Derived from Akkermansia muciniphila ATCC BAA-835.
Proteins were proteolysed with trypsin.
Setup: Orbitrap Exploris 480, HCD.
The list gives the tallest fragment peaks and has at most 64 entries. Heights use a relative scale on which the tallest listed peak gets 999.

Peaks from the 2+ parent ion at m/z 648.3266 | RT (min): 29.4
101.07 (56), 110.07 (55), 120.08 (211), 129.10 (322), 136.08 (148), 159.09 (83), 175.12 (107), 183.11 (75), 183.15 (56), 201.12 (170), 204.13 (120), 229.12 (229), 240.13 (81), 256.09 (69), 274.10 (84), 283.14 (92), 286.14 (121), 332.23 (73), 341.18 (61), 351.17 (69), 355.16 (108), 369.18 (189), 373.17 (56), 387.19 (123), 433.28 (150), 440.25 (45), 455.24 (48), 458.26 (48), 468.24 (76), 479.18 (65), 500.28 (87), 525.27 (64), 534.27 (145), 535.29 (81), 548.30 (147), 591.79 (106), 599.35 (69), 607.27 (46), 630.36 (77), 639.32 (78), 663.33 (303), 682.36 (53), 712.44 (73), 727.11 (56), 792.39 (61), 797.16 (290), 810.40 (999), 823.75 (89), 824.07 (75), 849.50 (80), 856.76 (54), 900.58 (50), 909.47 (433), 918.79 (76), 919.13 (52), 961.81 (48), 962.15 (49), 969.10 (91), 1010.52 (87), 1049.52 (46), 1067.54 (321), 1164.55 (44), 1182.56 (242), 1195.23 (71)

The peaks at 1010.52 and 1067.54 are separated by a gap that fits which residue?
The observed gap, 57.02, agrees with the residue mass of glycine (G), 57.02.

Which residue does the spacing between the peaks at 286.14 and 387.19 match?
Delta = 101.05; match: threonine (T) (residue mass 101.05).

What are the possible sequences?
LDGTVFDDTKGK
Reliability: very high, 99%

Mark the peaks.
120.08 Imm-F; 129.10 y1-H2O; 201.12 a2; 204.13 y2; 229.12 b2; 256.09 internal DGT-H2O; 274.10 internal DGT; 286.14 b3; 332.23 y3; 369.18 b4-H2O; 373.17 internal DGTV; 387.19 b4; 433.28 y4; 455.24 y8²⁺; 468.24 b5-H2O; 479.18 internal FDDT; 525.27 y10-H2O²⁺; 534.27 y10²⁺; 548.30 y5; 591.79 y11²⁺; 639.32 parent-H2O²⁺; 663.33 y6; 792.39 y7-H2O; 810.40 y7; 909.47 y8; 1010.52 y9; 1049.52 y10-H2O; 1067.54 y10; 1164.55 y11-H2O; 1182.56 y11

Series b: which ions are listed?
b2, b3 and b4.

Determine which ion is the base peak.
The m/z 810.40 peak is y7, meaning the last 7 residues (FDDTKGK), charge 1+.